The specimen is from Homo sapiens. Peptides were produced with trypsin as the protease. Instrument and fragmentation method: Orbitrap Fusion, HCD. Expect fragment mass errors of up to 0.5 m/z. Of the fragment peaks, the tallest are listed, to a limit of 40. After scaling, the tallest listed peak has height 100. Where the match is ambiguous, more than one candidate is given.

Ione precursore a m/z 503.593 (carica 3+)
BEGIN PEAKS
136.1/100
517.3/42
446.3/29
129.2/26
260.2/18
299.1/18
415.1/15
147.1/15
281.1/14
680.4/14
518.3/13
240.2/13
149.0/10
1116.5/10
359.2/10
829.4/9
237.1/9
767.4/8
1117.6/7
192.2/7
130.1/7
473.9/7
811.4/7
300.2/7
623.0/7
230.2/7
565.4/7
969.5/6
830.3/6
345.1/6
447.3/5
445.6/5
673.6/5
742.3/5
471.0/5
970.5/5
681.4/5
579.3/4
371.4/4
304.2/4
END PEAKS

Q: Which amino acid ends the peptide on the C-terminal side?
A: Lysine, written K.

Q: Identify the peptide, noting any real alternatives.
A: YTKFSDSYASVIK (0.99)

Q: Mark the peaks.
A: 147.1 y(1), 260.2 y(2), 359.2 y(3), 446.3 y(4), 517.3 y(5), 680.4 y(6), 767.4 y(7), 969.5 y(9), 1116.5 y(10), 623.0 y(11)^2, 742.3 b(6), 829.4 b(7), 415.1 b(7)^2, 129.2 y(1)-H2O, 811.4 b(7)-H2O, 237.1 a(2), 136.1 immonium Y, 447.3 y(4) M+1, 518.3 y(5) M+1, 681.4 y(6) M+1, 830.3 b(7) M+1, 970.5 y(9) M+1, 1117.6 y(10) M+1

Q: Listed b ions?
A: b6 and b7.

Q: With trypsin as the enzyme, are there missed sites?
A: The count is 1, after K3.

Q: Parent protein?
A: CTP synthase 1 (CTPS1, P17812), residues 307 to 319.